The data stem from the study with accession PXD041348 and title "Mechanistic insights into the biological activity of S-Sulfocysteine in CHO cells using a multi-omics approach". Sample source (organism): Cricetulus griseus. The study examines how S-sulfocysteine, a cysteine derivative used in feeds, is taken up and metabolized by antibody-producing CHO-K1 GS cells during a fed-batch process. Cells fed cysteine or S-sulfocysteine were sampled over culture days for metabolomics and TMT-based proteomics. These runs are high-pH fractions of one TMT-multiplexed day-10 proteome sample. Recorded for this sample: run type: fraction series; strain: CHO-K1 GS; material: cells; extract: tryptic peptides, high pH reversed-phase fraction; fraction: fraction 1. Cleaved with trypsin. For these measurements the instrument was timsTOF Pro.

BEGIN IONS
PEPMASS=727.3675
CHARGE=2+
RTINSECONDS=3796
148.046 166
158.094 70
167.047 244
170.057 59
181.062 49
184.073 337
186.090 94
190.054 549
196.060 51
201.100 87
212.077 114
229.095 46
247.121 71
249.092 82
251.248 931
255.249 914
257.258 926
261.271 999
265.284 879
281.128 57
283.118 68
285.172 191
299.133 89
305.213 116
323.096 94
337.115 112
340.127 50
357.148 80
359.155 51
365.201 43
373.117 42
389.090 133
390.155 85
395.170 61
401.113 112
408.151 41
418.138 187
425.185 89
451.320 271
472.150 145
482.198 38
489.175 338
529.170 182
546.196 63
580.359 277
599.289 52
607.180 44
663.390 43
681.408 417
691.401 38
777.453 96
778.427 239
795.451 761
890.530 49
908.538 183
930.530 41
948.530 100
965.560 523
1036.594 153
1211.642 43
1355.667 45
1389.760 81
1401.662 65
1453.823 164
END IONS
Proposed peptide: (ac)-M(ox)NNAGLNTEK(tmtpro) - 99%
PTMs: acetylation on the N-terminus, oxidation on M1 and a TMTpro tag on K10; Monoisotopic mass: 1452.7203 Da; Neutral mass: 1452.720 Da
Fragment annotation: 795.45 y4+, 190.05 b1+, 965.56 y6+, 681.41 y3+, 489.18 b4+, 580.36 y2+, 451.32 y1+, 778.43 y4-NH3+, 418.14 b3+, 908.54 y5+, 529.17 b5-NH3+, 1036.59 y7+, 472.15 b4-NH3+, 305.21 whole tag, 401.11 b3-NH3+, 948.53 y6-NH3+, 357.15 int(NNAG), 546.20 b5+, 890.53 y5-H2O+, 482.20 b5-CH4SO+